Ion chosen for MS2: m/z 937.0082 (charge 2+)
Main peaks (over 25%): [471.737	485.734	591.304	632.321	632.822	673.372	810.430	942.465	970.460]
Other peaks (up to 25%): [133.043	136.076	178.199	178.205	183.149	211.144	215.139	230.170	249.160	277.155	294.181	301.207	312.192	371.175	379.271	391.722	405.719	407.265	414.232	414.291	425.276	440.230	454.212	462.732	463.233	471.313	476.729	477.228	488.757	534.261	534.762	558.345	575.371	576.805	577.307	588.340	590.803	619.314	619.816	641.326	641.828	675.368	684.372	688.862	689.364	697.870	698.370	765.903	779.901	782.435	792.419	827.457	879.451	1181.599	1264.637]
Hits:
- (+229.16)-ALGSDHC(+57.02)PITLYLAL, probability 99%
PTMs: a TMT 6/10/11-plex tag on the N-terminus and carbamidomethylation on C7
Formula: C82[13C]4H138N19[15N]O24S
Theoretical neutral mass: 1872.0018 Da
Mass error: +0.0 ppm
Matched intensity: 57%
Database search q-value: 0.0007
Protein: DNA repair nuclease/redox regulator APEX1 (Apex1, P28352)
Species: Mus musculus
Order not shown by the fragments: Y12-L15
Labelled peaks: 485.73: b7(2+) | 673.37: b5 | 632.32: b10-18(2+) | 810.43: b6 | 970.46: b7 | 591.30: b9(2+) 13C | 942.47: a7 | 294.18: internal PIT-18 | 590.80: b9(2+) | 641.83: b10(2+) 13C | 534.76: b8(2+) 13C | 534.26: b8(2+) | 312.19: internal PIT | 782.44: a6 | 641.33: b10(2+) | 230.17: intact tag | 425.28: internal PITL | 301.21: b1 | 133.04: imm. C(cam) | 688.86: b11-18(2+) | 414.29: b2 | 136.08: imm. Y | 371.18: internal C(+57.02)PI | 697.87: b11(2+) | 477.23: b7-18(2+) 13C | 558.35: b4 | 476.73: b7-18(2+) | 471.31: b3 | 588.34: internal PITLY | 792.42: b6-18

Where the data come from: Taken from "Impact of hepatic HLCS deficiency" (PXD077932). Species sampled: Mus musculus. The sample: run type: fraction series; material: liver; genotype: Hlcs floxed; time: 24 h fasted; tmt mix: eGFP-injected control and iCre-injected Hlcs liver knockout; fraction: 9. Digestion: trypsin. These are HCD spectra acquired on Orbitrap Fusion Lumos.